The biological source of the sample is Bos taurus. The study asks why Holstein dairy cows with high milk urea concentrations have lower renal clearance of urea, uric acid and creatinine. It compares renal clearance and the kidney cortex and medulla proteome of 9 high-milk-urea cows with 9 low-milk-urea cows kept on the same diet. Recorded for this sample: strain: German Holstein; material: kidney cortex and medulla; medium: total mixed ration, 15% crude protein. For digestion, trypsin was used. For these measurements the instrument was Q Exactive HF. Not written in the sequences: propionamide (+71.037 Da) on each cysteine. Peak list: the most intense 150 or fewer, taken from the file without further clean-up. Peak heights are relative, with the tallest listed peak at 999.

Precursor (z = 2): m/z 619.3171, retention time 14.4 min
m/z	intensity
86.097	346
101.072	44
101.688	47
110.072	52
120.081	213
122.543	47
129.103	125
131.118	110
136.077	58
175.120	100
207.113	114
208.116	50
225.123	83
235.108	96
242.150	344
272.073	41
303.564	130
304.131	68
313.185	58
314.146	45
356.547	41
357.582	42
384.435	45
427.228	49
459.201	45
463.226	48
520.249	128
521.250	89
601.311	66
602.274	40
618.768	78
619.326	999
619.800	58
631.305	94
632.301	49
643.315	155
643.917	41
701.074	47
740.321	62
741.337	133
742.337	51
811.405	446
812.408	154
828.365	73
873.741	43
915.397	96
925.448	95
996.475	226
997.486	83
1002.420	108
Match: IQANPAPQNER
Reliability: confident
Other contenders: none
Modified residues: none
Theoretical neutral mass: 1236.6211 Da
Error: -1.2 ppm
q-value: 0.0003
From protein: alpha-1,2-Mannosidase (MAN1B1, G3MXQ8)
Organism: Bos taurus
Observed mass: 1236.620 Da
Assignments: {"86.097": "L/I immonium", "101.072": "Q immonium", "175.120": "y1+", "225.123": "b2-NH3+", "242.150": "b2+", "313.185": "b3+", "314.146": "QAN internal", "427.228": "b4+", "463.226": "y8++", "643.315": "y5+", "811.405": "y7+", "812.408": "y7+ iso1", "925.448": "y8+", "996.475": "y9+", "997.486": "y9+ iso1"}